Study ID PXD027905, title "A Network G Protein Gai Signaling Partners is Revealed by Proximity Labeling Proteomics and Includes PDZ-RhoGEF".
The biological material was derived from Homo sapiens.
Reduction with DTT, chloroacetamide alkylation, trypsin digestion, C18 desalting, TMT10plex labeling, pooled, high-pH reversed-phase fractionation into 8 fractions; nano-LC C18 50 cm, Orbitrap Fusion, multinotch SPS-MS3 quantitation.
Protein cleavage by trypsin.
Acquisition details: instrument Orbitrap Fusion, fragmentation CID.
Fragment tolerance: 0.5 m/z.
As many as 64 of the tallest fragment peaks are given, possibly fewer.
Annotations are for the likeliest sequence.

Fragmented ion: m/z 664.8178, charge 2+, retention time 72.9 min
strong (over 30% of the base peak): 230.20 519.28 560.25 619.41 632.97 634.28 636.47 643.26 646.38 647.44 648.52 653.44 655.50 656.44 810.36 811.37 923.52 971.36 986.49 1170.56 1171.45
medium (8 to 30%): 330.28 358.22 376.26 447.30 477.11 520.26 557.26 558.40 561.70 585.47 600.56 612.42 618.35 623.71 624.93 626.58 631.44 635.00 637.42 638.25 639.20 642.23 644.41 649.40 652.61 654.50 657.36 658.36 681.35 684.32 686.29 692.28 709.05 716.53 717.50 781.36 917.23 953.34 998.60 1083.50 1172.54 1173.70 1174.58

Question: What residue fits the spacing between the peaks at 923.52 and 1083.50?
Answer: The interval measures 159.98 and matches cysteine (C) with carbamidomethylation, residue mass 160.03.

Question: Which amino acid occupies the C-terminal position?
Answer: Arginine, i.e. R.

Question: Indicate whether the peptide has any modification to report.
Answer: Yes. Modification list: a TMT 6/10/11-plex tag on the N-terminus, carbamidomethylation on C2 and carbamidomethylation on C6.

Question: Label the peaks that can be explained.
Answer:
y4 519.28
y6 811.37
y7 971.36
b1 358.22
b3 681.35
b4 810.36
b5 923.52
b6 1083.50
a1 330.28
a3 653.44
precursor-H2O^2 655.50
y4 isotope 520.26

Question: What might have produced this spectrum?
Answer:
1) [TMT6plex]-QC[Carbamidomethyl]YELC[Carbamidomethyl]AR | 0.98

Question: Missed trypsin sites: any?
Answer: None.